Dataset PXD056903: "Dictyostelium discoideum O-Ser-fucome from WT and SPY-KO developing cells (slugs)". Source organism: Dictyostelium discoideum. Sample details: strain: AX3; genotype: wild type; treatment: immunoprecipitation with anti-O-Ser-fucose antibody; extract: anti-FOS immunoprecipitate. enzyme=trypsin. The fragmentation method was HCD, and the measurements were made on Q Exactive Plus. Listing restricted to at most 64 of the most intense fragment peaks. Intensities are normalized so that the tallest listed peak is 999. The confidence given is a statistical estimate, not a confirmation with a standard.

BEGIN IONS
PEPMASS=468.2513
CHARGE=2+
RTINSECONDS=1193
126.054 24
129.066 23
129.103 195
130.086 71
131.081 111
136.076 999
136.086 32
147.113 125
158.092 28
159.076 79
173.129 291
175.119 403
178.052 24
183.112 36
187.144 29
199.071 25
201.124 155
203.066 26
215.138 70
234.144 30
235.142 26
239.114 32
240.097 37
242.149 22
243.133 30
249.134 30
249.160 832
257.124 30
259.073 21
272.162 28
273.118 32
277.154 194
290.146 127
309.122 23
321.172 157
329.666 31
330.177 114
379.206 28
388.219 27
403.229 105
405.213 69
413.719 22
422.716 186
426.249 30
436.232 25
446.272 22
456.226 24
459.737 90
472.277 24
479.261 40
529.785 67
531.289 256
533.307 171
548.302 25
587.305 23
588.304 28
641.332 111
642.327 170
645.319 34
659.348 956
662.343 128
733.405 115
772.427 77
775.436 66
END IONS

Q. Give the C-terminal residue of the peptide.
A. Arginine, i.e. R.

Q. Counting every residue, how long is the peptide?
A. 7 residues long.

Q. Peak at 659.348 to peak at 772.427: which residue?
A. Measured gap 113.079 versus residue mass 113.084: a match to leucine or isoleucine (L/I).

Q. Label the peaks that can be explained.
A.
| m/z | ion |
|---|---|
| 136.076 | Y immonium |
| 158.092 | y1-NH3 |
| 175.119 | y1 |
| 242.149 | int. IQ |
| 249.160 | a2 |
| 257.124 | int. QQ |
| 273.118 | y2-NH3 |
| 277.154 | b2 |
| 290.146 | y2 |
| 321.172 | y5-H2O(2+) |
| 330.177 | y5(2+) |
| 403.229 | y3 |
| 405.213 | b3 |
| 459.737 | parent-NH3(2+) |
| 531.289 | y4 |
| 641.332 | y5-H2O |
| 659.348 | y5 |
| 772.427 | y6 |

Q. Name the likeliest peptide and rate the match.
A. YIQQIDR [0.99]

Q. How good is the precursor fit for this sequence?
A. The mass error is +0.9 ppm, as the calculated m/z is 468.2509.

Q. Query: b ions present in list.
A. b2 and b3.

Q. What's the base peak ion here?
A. m/z 136.076 = Y immonium; the immonium ion of tyrosine.

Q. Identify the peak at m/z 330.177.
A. The identity of the m/z 330.177 peak is y5(2+): the last 5 residues (QQIDR), charge 2+.